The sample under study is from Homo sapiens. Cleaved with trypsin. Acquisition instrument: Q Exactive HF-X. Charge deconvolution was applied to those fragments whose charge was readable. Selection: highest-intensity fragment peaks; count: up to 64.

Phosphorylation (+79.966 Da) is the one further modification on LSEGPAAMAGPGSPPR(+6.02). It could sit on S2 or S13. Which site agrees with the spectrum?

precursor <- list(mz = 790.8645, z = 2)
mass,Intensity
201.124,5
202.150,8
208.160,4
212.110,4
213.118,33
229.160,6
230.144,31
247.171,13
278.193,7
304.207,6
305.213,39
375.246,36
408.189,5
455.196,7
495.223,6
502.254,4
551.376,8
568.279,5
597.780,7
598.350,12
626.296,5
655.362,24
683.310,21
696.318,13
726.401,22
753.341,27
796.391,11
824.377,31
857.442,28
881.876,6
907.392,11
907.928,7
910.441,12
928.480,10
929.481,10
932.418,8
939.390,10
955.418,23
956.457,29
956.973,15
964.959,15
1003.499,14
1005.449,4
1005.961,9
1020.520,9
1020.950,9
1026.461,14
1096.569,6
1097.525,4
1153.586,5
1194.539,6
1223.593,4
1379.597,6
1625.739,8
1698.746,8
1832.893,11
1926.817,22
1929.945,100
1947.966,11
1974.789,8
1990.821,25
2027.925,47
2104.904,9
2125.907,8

S13 accounts for y7 at 753.341, y8 at 824.377 and y9 at 955.418, which S2 cannot do. The residue carrying it is S13: LSEGPAAMAGPGS(+79.97)PPR(+6.02).

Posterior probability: 0.99
Explained peaks:
278.193: y2
375.246: y3
696.318: y6
753.341: y7
824.377: y8
955.418: y9
1026.461: y10
1194.539: y12
597.780: y12²⁺
201.124: b2
655.362: y7-H3PO4
726.401: y8-H3PO4
857.442: y9-H3PO4
928.480: y10-H3PO4
1096.569: y12-H3PO4
1153.586: y13-H3PO4
929.481: y10-H3PO4 13C